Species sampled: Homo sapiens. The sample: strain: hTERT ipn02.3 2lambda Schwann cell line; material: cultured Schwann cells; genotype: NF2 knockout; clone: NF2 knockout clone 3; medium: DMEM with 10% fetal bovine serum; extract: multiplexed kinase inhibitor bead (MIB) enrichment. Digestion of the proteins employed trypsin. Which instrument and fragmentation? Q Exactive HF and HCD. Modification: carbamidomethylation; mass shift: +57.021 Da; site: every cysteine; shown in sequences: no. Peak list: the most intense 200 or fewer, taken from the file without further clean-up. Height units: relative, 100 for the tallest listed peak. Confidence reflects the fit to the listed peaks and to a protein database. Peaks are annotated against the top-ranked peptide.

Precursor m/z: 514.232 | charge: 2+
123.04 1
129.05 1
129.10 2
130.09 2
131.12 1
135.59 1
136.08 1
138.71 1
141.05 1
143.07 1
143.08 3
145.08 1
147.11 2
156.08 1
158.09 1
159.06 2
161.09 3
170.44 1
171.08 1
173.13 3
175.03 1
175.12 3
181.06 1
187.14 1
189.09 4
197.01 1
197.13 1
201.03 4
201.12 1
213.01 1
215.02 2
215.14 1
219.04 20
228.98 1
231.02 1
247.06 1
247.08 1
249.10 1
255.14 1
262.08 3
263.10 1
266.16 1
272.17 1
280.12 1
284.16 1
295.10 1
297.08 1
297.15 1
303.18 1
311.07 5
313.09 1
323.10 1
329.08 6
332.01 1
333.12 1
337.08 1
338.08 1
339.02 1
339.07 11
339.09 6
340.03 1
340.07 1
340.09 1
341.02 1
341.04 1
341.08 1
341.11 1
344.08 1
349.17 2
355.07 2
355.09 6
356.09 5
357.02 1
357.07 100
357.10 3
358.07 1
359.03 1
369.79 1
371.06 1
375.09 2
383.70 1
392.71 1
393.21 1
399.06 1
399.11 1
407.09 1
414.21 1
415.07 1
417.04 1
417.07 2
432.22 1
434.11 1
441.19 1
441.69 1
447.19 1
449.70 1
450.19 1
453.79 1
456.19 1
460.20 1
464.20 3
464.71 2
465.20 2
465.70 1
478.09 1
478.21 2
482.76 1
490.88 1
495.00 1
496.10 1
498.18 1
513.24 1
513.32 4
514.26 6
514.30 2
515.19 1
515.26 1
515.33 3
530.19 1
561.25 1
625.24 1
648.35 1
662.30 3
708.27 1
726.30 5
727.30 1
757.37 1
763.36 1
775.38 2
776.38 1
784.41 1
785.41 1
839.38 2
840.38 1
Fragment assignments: [(147.11, "y1"), (349.17, "y3"), (478.21, "y4"), (625.24, "y5"), (726.30, "y6"), (839.38, "y7"), (189.09, "b2"), (129.10, "y1-H2O"), (130.09, "y1-NH3"), (460.20, "y4-H2O"), (561.25, "y5-CH4SO"), (662.30, "y6-CH4SO"), (775.38, "y7-CH4SO"), (171.08, "b2-H2O"), (284.16, "b3-H2O"), (161.09, "a2"), (727.30, "y6+i"), (776.38, "y7-CH4SO+i"), (840.38, "y7+i")]
Peptide matches:
1. STLTM[+15.9949]ESDK (probable)
Molecular formula: C40H70N10O19S; Monoisotopic mass: 1026.4539 Da; Matched intensity: 11%; Cleavages seen: 6 of 8; Measured neutral mass: 1026.449 Da; Stretches of unproven order: S1-T2, S7-D8